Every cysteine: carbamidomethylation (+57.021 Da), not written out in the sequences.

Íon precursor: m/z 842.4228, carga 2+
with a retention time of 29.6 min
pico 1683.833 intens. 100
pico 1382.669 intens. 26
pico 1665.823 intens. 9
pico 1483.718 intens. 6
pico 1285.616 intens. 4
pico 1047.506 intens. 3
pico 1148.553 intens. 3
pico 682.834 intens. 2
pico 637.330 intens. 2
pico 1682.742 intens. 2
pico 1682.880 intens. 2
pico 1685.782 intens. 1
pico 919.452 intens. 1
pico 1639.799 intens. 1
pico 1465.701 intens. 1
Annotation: 919.452 y8, 1047.506 y10 +GA, 1148.553 y11 +T, 1285.616 y12 +H, 1382.669 y13 +P, 1483.718 y14 +T, 637.330 b6, 682.834 y13-H2O++, 1465.701 y14-H2O, 1683.833 prec
Leading candidate: SLTPHTGASTLEAQDR, probability 0.90
Modified residues: none
Theoretical neutral mass: 1682.8224 Da
Share of listed intensity explained: 91%
Cleavages seen: 6 of 15
Peptide ends: one end was not made by the enzyme
Stretches of unproven order: S1-L2, G7-A8, S9-R16

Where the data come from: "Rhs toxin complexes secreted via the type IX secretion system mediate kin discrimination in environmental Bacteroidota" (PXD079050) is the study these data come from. Source organism: Chryseobacterium nematophagum. Experimental condition: material: culture supernatant (secreted proteins); time: overnight culture; extract: TCA precipitation. Digestion was done with trypsin. What were the spectra measured on? timsTOF HT.